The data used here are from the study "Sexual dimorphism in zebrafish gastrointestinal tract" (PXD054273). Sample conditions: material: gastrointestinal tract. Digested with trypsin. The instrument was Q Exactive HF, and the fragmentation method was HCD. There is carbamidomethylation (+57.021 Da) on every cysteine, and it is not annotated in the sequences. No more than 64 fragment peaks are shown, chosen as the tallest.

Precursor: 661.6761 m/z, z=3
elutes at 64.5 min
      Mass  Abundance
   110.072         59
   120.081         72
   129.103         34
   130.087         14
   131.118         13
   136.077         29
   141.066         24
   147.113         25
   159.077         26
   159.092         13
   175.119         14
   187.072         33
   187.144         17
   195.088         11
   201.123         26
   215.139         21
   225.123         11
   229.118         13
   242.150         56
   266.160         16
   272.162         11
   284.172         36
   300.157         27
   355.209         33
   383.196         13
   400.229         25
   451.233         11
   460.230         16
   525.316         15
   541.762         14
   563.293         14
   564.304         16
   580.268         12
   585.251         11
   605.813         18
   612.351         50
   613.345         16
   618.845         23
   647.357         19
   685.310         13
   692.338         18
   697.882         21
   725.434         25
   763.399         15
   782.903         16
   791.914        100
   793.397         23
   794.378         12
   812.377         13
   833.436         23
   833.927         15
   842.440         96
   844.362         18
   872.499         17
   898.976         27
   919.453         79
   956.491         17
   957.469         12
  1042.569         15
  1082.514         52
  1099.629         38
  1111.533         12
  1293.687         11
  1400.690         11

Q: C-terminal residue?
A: Lysine, i.e. K.

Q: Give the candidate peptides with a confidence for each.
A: ADLTGMTGHGGLFLSAVAHK 0.99

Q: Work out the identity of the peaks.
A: {"791.91": "y16++", "842.44": "y17++", "120.08": "F immonium", "110.07": "H immonium", "242.15": "int AVA", "612.35": "y6", "1099.63": "y11", "284.17": "y2", "129.10": "y1-H2O", "355.21": "y3", "187.07": "b2", "898.98": "y18++", "300.16": "b3", "159.08": "a2", "201.12": "int LS", "147.11": "y1", "725.43": "y7", "618.85": "y12++", "833.44": "y17-H2O++", "697.88": "y14++", "215.14": "int LT", "647.36": "y13++", "872.50": "y8", "187.14": "int LT-CO", "956.49": "y19++", "782.90": "y16-H2O++", "266.16": "y2-H2O", "763.40": "y15++", "525.32": "y5", "833.93": "y17-NH3++", "130.09": "y1-NH3", "383.20": "b4-H2O", "229.12": "int DL", "1111.53": "b12", "272.16": "a3", "195.09": "int GH"}

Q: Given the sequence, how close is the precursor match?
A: Taking 661.6754 as the calculated m/z, the error equals +1.1 ppm.

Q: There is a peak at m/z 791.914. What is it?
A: For m/z 791.914, the assignment is y16++: the last 16 residues (GMTGHGGLFLSAVAHK), charge 2+.

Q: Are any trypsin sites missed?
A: Zero missed sites.

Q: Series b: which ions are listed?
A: b2, b3 and b12.